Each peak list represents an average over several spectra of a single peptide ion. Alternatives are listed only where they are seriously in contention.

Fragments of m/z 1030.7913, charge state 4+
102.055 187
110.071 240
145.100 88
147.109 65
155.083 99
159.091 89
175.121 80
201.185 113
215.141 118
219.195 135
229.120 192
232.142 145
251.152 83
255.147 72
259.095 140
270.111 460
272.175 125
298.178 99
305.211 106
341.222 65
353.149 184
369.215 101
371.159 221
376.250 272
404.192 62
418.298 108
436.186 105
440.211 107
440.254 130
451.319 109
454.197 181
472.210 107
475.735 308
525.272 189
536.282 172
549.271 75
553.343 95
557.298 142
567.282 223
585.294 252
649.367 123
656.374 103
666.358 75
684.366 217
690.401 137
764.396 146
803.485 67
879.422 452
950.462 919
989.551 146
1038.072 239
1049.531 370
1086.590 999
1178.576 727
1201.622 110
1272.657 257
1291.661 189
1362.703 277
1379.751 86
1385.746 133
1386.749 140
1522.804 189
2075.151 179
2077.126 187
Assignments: 175.121: y1, 272.175: y2, 989.551: y9, 1086.590: y10, 1201.622: y11, 1272.657: y12, 1385.746: y13, 1522.804: y14, 2075.151: y20, 1038.072: y20^2, 1379.751: y27^2, 376.250: b1, 536.282: b2, 649.367: b3, 764.396: b4, 879.422: b5, 950.462: b6, 1049.531: b7, 1178.576: b8, 1291.661: b9, 1362.703: b10, 255.147: y2-NH3, 684.366: y13-H2O^2, 155.083: int PG, 215.141: int TL, 229.120: int LD, 251.152: int IH, 270.111: int PGD, 298.178: int VPT, 369.215: int PTGL, 371.159: int PGDT, 440.254: int PTGLA, 472.210: int PGDTT, 553.343: int PTGLAI, 585.294: int PGDTTL, 102.055: imm(E), 110.071: imm(H), 305.211: tag ion, 1386.749: y13 13C
Best match: [+304.2054]-AC[+57.0215]LDDAVELAPGDTTLVPTGLAIHIADPSLAAMMLPR
Assignment confidence: 99%
PTMs: an iTRAQ 8-plex tag on the N-terminus and carbamidomethylation on C2
Chemical formula: C173[13C]7H299N46[15N]O56S3
Share of listed intensity explained: 74%
Residues the ladder does not order: P11-V17, P18-I23, S29-L35

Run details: Derived from Escherichia coli. Fragmentation was done with HCD.